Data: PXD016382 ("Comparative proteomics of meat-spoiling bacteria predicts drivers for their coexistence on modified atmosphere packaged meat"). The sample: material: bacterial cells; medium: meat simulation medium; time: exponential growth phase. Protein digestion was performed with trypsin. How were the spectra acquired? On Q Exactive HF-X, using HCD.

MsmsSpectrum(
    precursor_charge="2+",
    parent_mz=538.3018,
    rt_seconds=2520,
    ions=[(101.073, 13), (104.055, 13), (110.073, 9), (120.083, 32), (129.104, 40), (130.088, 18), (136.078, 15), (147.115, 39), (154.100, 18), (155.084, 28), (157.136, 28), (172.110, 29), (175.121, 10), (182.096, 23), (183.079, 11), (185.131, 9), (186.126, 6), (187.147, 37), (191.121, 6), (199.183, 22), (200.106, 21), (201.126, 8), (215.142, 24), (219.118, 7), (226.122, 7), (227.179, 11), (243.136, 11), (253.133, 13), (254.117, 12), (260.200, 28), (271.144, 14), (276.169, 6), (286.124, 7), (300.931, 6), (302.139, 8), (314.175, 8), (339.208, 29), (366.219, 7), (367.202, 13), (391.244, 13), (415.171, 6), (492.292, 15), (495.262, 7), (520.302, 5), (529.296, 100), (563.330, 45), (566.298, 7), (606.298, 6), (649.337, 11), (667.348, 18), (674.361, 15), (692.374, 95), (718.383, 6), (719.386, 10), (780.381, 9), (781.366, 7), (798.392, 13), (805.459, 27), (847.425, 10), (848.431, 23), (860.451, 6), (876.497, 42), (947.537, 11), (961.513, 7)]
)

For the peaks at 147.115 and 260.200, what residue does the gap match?
Gap: 113.085 | Match: leucine or isoleucine (L/I) | Residue mass: 113.084

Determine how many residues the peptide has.
Length: 10 residues.

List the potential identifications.
QAAIEATMLK (confident)

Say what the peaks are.
147.115 y1 | 260.200 y2 | 391.244 y3 | 492.292 y4 | 563.330 y5 | 692.374 y6 | 805.459 y7 | 876.497 y8 | 947.537 y9 | 200.106 b2 | 271.144 b3 | 129.104 y1-H2O | 130.088 y1-NH3 | 674.361 y6-H2O | 182.096 b2-H2O | 183.079 b2-NH3 | 253.133 b3-H2O | 254.117 b3-NH3 | 366.219 b4-H2O | 367.202 b4-NH3 | 495.262 b5-H2O | 566.298 b6-H2O | 667.348 b7-H2O | 798.392 b8-H2O | 101.073 a1 | 172.110 a2 | 529.296 precursor-H2O^2+ | 157.136 int AI-CO | 185.131 int AI | 215.142 int IE-CO | 243.136 int IE | 302.139 int EAT | 314.175 int AIE | 104.055 imm(M)

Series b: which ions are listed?
b2 and b3.

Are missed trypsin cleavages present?
There are none.

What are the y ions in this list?
y1, y2, y3, y4, y5, y6, y7, y8 and y9.

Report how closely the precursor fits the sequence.
The calculated m/z equals 538.2944; accordingly, the error equals +13.7 ppm.